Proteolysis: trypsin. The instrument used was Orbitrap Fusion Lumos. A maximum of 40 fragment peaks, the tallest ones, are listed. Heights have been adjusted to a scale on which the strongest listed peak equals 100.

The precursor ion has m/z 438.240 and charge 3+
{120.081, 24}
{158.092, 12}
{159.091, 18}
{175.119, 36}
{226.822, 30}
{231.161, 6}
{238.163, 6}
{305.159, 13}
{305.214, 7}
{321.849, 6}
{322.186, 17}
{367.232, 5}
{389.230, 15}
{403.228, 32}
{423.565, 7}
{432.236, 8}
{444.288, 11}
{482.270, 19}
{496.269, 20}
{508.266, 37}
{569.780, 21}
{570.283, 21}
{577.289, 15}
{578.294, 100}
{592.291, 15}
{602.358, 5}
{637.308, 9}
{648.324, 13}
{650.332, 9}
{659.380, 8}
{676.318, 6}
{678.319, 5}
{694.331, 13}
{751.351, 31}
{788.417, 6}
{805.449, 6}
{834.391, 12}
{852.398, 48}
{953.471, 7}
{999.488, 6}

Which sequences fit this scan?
{"[+304.2071]-RTGGEWFR": "secure, 99%"}

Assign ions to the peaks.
{"y7": 852.398, "y3": 508.266, "y1": 175.119, "b5²⁺": 403.228, "y6": 751.351, "F immonium": 120.081, "b6²⁺": 496.269, "W immonium": 159.091, "y2": 322.186, "y2-NH3": 305.159, "y5": 694.331, "y7-H2O": 834.391, "y1-NH3": 158.092, "y4": 637.308, "b4-NH3": 659.380, "precursor-H2O³⁺": 432.236, "intact tag": 305.214, "y5-H2O": 676.318, "b5-NH3": 788.417, "b1²⁺": 231.161, "b5": 805.449, "b3-NH3": 602.358}

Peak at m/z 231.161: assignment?
m/z 231.161, ion b1²⁺, the first residue (R), charge 2+.

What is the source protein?
Glycine zipper 2TM domain-containing protein (Bd1047, Q6MP21), residues 216 to 223.

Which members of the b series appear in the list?
b1, b5 and b6.

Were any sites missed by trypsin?
1 in total, after R1.